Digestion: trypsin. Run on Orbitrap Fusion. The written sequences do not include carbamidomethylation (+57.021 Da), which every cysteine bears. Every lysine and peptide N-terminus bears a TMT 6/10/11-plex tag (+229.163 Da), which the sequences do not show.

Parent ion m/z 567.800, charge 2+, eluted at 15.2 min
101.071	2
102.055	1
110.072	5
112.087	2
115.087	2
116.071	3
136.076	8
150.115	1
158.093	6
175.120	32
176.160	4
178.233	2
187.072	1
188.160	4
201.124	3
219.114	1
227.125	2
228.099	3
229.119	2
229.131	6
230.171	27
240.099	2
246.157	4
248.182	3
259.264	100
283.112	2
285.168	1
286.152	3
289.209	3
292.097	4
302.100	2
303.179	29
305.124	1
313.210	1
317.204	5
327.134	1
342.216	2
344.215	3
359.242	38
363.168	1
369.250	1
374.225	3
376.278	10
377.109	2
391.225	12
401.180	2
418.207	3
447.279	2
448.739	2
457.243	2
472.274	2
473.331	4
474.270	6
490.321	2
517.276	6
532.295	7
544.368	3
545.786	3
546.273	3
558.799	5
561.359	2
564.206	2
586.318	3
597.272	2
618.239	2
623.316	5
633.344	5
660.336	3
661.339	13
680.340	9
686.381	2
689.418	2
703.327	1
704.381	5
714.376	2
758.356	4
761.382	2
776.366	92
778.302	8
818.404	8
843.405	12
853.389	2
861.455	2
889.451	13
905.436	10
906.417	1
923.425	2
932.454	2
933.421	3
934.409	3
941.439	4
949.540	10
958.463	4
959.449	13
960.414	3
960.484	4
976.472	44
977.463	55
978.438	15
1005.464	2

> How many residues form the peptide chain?
9 residues.

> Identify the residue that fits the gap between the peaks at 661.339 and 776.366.
The spacing of 115.027 matches aspartate (D), whose residue mass is 115.027.

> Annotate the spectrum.
| m/z | ion |
|---|---|
| 102.055 | immonium E |
| 112.087 | immonium R-NH3 |
| 158.093 | y1-NH3 |
| 175.120 | y1 |
| 229.131 | y2-NH3 |
| 230.171 | cleaved tag |
| 246.157 | y2 |
| 289.209 | a1 |
| 302.100 | internal-GED |
| 317.204 | b1 |
| 342.216 | y3-NH3 |
| 359.242 | y3 |
| 374.225 | b2 |
| 447.279 | a3 |
| 457.243 | y4-NH3 |
| 474.270 | y4 |
| 532.295 | b4 |
| 558.799 | parent-H2O++ |
| 633.344 | a5 |
| 660.336 | y6 |
| 661.339 | b5 |
| 758.356 | b6-H2O |
| 761.382 | y7 |
| 776.366 | b6 |
| 818.404 | y8 |
| 861.455 | a7 |
| 889.451 | b7 |
| 960.484 | b8 |

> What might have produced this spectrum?
1) SGTGEDIAR [firm]